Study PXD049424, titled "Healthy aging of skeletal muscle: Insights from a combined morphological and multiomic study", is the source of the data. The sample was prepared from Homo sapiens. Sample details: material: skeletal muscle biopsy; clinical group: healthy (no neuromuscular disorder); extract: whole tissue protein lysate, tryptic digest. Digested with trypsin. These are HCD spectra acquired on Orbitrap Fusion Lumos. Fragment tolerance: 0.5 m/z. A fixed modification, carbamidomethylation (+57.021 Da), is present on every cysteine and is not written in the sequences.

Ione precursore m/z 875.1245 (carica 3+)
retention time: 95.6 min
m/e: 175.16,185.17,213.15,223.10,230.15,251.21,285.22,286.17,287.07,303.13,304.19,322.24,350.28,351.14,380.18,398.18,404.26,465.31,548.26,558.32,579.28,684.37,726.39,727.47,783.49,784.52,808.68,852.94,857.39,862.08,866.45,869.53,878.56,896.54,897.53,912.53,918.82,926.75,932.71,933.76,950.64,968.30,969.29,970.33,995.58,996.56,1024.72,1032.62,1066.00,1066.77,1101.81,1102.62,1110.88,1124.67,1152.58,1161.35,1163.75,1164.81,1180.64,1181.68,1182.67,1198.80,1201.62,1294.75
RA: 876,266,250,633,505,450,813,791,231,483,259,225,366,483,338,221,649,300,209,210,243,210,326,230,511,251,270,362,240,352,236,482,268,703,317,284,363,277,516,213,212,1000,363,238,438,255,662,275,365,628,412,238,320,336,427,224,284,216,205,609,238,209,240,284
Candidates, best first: no confident match
Neutral mass: 2622.352 Da